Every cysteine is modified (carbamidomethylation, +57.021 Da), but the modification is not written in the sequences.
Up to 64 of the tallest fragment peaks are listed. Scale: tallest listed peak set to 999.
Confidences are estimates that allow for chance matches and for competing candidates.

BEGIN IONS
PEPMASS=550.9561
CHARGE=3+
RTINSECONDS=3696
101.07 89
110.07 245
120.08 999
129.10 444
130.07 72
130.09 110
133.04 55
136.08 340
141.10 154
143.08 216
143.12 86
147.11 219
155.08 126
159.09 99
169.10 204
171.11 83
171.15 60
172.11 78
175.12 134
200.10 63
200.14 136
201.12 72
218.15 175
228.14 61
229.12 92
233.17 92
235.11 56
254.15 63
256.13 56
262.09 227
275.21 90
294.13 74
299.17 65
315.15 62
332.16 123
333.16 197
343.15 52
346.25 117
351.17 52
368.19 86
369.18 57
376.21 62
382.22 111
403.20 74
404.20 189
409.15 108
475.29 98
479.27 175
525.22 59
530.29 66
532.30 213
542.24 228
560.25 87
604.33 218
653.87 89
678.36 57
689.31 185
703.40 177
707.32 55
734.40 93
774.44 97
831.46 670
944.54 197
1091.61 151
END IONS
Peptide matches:
* [+43.0058]-QAVSMFLGAVEEAKK (99%)
Theoretical neutral mass: 1649.8447 Da; Precursor error: +1.1 ppm; Protein: Alpha-aminoadipic semialdehyde dehydrogenase (ALDH7A1, P49419); Location: 376-390; Neutral mass: 1649.846 Da; Order taken from the database: Q1-M5
Peak annotations: imm. Q at 101.07, imm. F at 120.08, y1-H2O at 129.10, y1-NH3 at 130.09, y1 at 147.11, int(GAV) at 228.14, y2 at 275.21, y3 at 346.25, y4 at 475.29, b5-H2O at 542.24, b5 at 560.25, y5 at 604.33, b6-H2O at 689.31, y6 at 703.40, b6 at 707.32, y7 at 774.44, y8 at 831.46, y9 at 944.54, y10 at 1091.61

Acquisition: Species sampled: Homo sapiens. Sample details: material: liver tissue; method: LC-MS/MS, Q Exactive HF. Proteins were digested with trypsin. The fragmentation method was HCD.